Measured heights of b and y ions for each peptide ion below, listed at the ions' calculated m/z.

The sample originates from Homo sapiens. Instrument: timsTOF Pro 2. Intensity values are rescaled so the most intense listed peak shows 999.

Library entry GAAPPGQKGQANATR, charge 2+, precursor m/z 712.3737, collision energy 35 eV
347.204	981 <y3>
579.289	771 <b7>
660.342	929 <y6>
707.383	859 <b8>
717.364	929 <y7>
845.459	999 <y8>
973.517	824 <y9>
1030.539	666 <y10>
1077.544	403 <b12>
1127.592	193 <y11>
1224.644	964 <y12>

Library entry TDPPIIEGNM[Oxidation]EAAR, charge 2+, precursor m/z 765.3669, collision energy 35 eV
314.135	454 <b3>
411.187	70 <b4>
446.236	447 <y4>
524.271	328 <b5>
593.271	685 <y5>
637.356	489 <b6>
707.314	321 <y6>
764.336	999 <y7>
766.398	405 <b7>
823.420	147 <b8>
893.378	189 <y8>
937.463	70 <b9>
1006.462	699 <y9>
1119.546	161 <y10>
1216.599	321 <y11>

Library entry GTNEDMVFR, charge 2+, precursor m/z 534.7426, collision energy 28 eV
273.119	251 <b3>
322.187	535 <y2>
402.162	85 <b4>
421.256	300 <y3>
517.189	36 <b5>
552.296	237 <y4>
648.229	67 <b6>
667.323	999 <y5>
747.298	192 <b7>
796.366	686 <y6>
894.366	194 <b8>
910.409	883 <y7>

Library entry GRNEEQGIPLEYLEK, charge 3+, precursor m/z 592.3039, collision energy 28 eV
386.173	784 <b7++>
442.715	514 <b8++>
446.245	999 <y7++>
586.258	700 <b5>
681.345	224 <y5>
714.317	840 <b6>
724.369	728 <y12++>
771.338	523 <b7>
884.422	467 <b8>
891.482	896 <y7>

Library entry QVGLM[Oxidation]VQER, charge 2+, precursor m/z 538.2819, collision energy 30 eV
228.134	185 <b2>
285.156	147 <b3>
304.162	205 <y2>
398.240	131 <b4>
432.220	460 <y3>
531.289	999 <y4>
678.324	756 <y5>
791.408	126 <y6>
848.429	971 <y7>
901.445	111 <b8>
947.498	66 <y8>

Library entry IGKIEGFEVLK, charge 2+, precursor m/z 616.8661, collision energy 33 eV
260.197	214 <y2>
299.208	633 <b3>
359.265	131 <y3>
412.292	580 <b4>
488.308	336 <y4>
541.334	266 <b5>
598.356	249 <b6>
635.376	249 <y5>
692.398	829 <y6>
745.424	222 <b7>
821.440	999 <y7>
874.467	201 <b8>
934.524	829 <y8>
973.535	340 <b9>
1062.619	118 <y9>
1086.619	92 <b10>
1119.641	288 <y10>

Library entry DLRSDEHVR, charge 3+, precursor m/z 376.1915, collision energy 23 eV
270.648	439 <y4++>
274.187	566 <y2>
371.678	572 <y6++>
411.246	289 <y3>
427.194	341 <b7++>
449.728	531 <y7++>
472.251	606 <b4>
506.270	277 <y8++>
540.289	225 <y4>
587.278	999 <b5>
716.321	318 <b6>
742.348	289 <y6>